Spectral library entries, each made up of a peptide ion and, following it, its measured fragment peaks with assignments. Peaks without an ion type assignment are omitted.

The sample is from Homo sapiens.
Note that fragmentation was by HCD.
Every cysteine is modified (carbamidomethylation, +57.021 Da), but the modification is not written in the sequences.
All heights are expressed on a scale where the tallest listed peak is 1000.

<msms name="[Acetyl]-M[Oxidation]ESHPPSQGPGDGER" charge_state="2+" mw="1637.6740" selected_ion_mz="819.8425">
<moz>190.0527 319.0949 361.1819 406.1258 451.1915 479.1871 500.2216 515.1901 525.1752 543.1857 548.7532 608.2766 617.2826 630.2824 640.2388 660.7964 687.3046 725.3184 787.8428 811.3298 815.3596 888.3773 902.3940 952.3868 999.4467 1009.4042 1078.4866 1096.4987 1214.5072 1233.5664 1278.5011 1464.5724</moz>
<int>51 22 255 33 36 100 15 166 162 332 360 20 92 26 22 72 62 31 958 79 12 15 35 31 138 14 35 1000 48 31 85 16</int>
<ion>"b1" "b2" "y3" "b3" "int ESHP" "b4-CH4SO" "y10++" "a4" "b4-H2O" "b4" "y11++" "y12-H2O++" "y12++" "y6" "b5" "y13++" "y7" "y14++" "precursor-CH4SO++" "precursor-NH3++" "y8" "b8-CH4SO" "y9" "b8" "y10" "b9" "y11-H2O" "y11" "b12-CH4SO" "y12" "b12" "b14"</ion>
</msms>
Certainty: very high

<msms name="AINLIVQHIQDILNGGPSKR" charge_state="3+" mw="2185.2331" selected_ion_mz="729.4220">
<moz>110.0721 157.1343 175.1199 185.1293 299.1729 313.1884 341.2200 357.1771 365.1950 384.2617 412.2565 478.2792 487.3013 494.2375 544.3242 584.3182 601.3444 697.3696 698.3620 715.3889 717.8920 773.4142 811.4464 828.4713 831.4578 888.0050 924.5320 941.5577 944.5496 1039.5515 1056.5798 1166.6344 1167.6251 1184.6462 1297.7300 1434.7806</moz>
<int>236 477 510 222 543 104 514 120 361 116 291 273 255 175 246 96 627 142 312 1000 204 140 134 600 196 113 118 514 125 93 343 114 272 455 284 178</int>
<ion>"immonium H" "a2" "y1" "b2" "b3" "int PSK" "int INL" "int IQD" "int VQH" "a4" "b4" "int IVQH" "y4" "int HIQD" "y5" "y6-NH3" "y6" "y7-H2O" "y7-NH3" "y7" "y13++" "y14-NH3++" "y8-NH3" "y8" "y15++" "y16++" "y9-NH3" "y9" "y17++" "y10-NH3" "y10" "y11-H2O" "y11-NH3" "y11" "y12" "y13"</ion>
</msms>
Certainty: very high

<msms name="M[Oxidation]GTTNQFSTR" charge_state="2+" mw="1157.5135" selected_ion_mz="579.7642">
<moz>120.0808 141.0661 158.0927 175.1192 177.0695 205.0643 242.1135 259.1403 276.1670 288.1010 306.1124 344.1566 346.1722 363.1989 468.7325 493.2437 510.2680 547.7664 621.3007 638.3261 735.3423 752.3702 835.4119 836.3982 853.4174 936.4522 954.4634 993.4855 1011.4898</moz>
<int>802 335 203 1000 244 676 212 81 151 67 137 59 79 610 53 73 666 91 127 523 200 693 68 105 982 158 301 61 363</int>
<ion>"immonium F" "b2-CH4SO" "y1-NH3" "y1" "a2" "b2" "b3-CH4SO" "y2-NH3" "y2" "b3-H2O" "b3" "int TNQ" "y3-NH3" "y3" "y8-H2O++" "y4-NH3" "y4" "precursor-CH4SO++" "y5-NH3" "y5" "y6-NH3" "y6" "y7-H2O" "y7-NH3" "y7" "y8-H2O" "y8" "y9-H2O" "y9"</ion>
</msms>
Certainty: very high

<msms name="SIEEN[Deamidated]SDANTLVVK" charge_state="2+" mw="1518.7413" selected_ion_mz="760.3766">
<moz>129.1027 130.0862 147.1127 173.1286 201.1227 228.1695 246.1817 259.0927 330.1657 345.2510 673.4292 859.4871 1061.5543 1190.5968 1319.6451</moz>
<int>61 62 157 1000 596 71 162 72 110 133 162 488 699 162 152</int>
<ion>"y1-H2O" "y1-NH3" "y1" "a2" "b2" "y2-H2O" "y2" "int EE" "b3" "y3" "y6" "y8" "y10" "y11" "y12"</ion>
</msms>
Certainty: very high